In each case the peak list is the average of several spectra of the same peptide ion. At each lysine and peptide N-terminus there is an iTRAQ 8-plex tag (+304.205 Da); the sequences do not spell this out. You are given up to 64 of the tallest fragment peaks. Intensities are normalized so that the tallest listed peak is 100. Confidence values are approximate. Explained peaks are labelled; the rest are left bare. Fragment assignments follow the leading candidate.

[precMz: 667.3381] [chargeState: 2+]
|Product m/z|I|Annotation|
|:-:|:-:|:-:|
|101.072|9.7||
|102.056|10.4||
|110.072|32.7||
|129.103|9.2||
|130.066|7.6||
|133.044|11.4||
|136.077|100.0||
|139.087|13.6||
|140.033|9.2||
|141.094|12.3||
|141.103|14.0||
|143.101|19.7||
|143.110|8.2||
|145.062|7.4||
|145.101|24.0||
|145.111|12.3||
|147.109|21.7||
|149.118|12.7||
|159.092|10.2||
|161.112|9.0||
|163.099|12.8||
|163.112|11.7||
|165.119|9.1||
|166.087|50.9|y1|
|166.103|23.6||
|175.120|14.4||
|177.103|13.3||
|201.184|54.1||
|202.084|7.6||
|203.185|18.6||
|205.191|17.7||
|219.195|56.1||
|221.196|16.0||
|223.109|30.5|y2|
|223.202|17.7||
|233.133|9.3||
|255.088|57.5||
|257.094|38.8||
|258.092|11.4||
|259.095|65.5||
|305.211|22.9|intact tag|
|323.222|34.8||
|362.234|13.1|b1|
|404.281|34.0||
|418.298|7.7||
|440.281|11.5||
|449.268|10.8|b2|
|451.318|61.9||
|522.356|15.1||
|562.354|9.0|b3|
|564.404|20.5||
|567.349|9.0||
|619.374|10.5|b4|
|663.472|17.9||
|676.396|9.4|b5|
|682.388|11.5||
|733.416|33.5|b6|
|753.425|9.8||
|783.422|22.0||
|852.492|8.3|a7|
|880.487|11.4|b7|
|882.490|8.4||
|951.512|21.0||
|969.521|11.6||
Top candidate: GSLGGGFSSGGF - 90%
Molecular formula: C52[13C]7H88N15[15N]O19 | Monoisotopic mass: 1332.6617 Da

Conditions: Sample source (organism): Escherichia coli. The data were collected using HCD fragmentation.